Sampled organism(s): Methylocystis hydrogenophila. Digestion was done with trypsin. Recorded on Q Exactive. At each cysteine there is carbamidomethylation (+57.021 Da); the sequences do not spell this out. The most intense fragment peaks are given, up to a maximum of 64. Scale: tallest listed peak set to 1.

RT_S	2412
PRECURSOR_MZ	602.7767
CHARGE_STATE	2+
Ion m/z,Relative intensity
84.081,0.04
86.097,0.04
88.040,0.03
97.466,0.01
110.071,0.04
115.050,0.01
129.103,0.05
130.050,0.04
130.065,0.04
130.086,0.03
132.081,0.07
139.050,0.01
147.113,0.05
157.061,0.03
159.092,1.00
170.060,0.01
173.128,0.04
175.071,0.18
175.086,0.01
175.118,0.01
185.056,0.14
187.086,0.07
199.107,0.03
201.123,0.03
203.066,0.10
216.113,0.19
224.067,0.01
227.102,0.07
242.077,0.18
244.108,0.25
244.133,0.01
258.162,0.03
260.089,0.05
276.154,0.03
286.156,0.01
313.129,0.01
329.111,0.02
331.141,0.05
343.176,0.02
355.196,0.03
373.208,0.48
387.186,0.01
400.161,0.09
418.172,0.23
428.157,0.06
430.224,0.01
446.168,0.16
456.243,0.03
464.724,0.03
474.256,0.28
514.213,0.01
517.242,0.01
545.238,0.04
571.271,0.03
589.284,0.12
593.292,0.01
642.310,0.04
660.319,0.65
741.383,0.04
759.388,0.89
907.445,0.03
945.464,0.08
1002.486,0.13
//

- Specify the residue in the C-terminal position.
  It is lysine (K).

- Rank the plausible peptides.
  DSGWVADTPEK [confident]

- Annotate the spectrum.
  - 84.081: Imm-K-NH3
- 88.040: a1+
- 129.103: y1-H2O+
- 130.086: y1-NH3+
- 147.113: y1+
- 159.092: Imm-W
- 175.071: a2+
- 185.056: b2-H2O+
- 199.107: internal-TP
- 203.066: b2+
- 216.113: internal-GW-CO
- 227.102: internal-PE
- 242.077: b3-H2O+
- 244.108: internal-GW
- 258.162: internal-WV-CO
- 260.089: b3+
- 276.154: y2+
- 286.156: internal-WV
- 313.129: internal-SGW-H2O
- 331.141: internal-SGW
- 343.176: internal-GWV
- 355.196: y3-H2O+
- 373.208: y3+
- 387.186: internal-VADT
- 418.172: a4+
- 428.157: b4-H2O+
- 446.168: b4+
- 456.243: y4-H2O+
- 464.724: y8-NH3++
- 474.256: y4+
- 517.242: a5+
- 545.238: b5+
- 571.271: y5-H2O+
- 589.284: y5+
- 642.310: y6-H2O+
- 660.319: y6+
- 741.383: y7-H2O+
- 759.388: y7+
- 945.464: y8+
- 1002.486: y9+

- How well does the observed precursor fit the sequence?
  From the calculated m/z, 602.7777, an error of -1.6 ppm follows.

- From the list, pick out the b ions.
  b2, b3, b4 and b5.

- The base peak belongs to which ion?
  That's Imm-W at m/z 159.092, in other words the immonium ion of tryptophan.